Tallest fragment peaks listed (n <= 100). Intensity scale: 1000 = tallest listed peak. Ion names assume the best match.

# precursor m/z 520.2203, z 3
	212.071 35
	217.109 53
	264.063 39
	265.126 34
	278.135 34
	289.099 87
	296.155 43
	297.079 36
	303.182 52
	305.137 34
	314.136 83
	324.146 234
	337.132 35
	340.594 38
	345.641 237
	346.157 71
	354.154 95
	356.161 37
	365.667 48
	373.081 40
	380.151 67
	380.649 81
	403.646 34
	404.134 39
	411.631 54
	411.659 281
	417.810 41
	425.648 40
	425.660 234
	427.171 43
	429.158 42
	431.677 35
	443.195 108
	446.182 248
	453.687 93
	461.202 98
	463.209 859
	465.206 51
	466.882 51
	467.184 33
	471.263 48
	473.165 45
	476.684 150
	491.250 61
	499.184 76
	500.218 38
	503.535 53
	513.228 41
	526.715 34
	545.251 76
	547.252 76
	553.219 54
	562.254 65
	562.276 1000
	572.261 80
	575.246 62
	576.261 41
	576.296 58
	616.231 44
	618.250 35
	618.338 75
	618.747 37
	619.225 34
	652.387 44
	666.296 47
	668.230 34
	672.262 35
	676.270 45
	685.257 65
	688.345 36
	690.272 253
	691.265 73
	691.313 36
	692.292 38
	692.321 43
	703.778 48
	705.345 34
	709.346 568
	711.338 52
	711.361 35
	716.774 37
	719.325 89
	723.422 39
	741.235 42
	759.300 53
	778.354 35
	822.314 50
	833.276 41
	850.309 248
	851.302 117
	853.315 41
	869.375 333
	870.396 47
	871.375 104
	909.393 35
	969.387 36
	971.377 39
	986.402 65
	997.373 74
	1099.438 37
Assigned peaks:
- y2+, 303.182
- y3+, 463.209
- y4+, 562.276
- y5+, 709.346
- y6+, 869.375
- y9++, 618.250
- b2+, 324.146
- b3+, 461.202
- b4+, 575.246
- b5+, 690.272
- b5++, 345.641
- b6+, 850.309
- b6++, 425.660
- b7+, 997.373
- b7++, 499.184
- y3-NH3+, 446.182
- y4-NH3+, 545.251
- y5-NH3+, 692.321
- b3-H2O+, 443.195
- b5-H2O+, 672.262
- b5-NH3++, 337.132
- b6-NH3+, 833.276
- a2+, 296.155
- a4+, 547.252
- a6+, 822.314
- int. C[Carbamidomethyl]Q, 289.099
- int. WHND, 553.219
- y9++ isotope, 618.747
Proposed sequence: HWHNDC[Carbamidomethyl]FVC[Carbamidomethyl]QR
Chance of being right: 0.99
Modifications: carbamidomethylation on C6 and carbamidomethylation on C9
Monoisotopic mass: 1557.6354 Da
Matched intensity: 57%
Backbone bonds with an ion: 8 of 10
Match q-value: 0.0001

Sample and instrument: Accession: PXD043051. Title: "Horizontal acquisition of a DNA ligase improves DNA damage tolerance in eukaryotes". The biological material was derived from Adineta vaga. The protease used was trypsin. MS used: timsTOF Pro.